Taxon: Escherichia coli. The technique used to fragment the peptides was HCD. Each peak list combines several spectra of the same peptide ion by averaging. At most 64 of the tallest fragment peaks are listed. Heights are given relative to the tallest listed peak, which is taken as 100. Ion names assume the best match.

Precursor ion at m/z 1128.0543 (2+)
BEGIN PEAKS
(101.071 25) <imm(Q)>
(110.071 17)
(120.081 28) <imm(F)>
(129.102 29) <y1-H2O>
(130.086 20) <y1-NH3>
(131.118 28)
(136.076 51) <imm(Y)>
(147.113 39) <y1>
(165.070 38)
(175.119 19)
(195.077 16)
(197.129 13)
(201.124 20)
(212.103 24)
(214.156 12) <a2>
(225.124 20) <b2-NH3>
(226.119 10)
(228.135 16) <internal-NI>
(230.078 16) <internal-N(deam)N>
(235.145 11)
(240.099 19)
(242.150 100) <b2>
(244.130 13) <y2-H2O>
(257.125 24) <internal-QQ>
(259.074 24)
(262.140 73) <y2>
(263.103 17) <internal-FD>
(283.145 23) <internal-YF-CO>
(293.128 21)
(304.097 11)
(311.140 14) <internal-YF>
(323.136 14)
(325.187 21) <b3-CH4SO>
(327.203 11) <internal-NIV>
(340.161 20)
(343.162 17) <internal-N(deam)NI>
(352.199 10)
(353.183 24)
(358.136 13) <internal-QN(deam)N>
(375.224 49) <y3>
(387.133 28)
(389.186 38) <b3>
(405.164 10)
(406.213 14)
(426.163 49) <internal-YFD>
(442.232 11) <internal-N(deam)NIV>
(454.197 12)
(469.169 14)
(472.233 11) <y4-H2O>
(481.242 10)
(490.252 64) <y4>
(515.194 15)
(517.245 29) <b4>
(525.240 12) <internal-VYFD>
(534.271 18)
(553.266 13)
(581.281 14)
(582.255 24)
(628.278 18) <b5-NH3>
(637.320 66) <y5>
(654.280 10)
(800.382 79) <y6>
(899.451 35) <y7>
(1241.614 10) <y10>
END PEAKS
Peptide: LQM(ox)QQLQQN(deam)NIVYFDLDK 0.55; else LQM(ox)QQLQQNN(deam)IVYFDLDK 0.45
Protein match: Peptidoglycan-associated lipoprotein (pal, P0A912); Taxon: Escherichia coli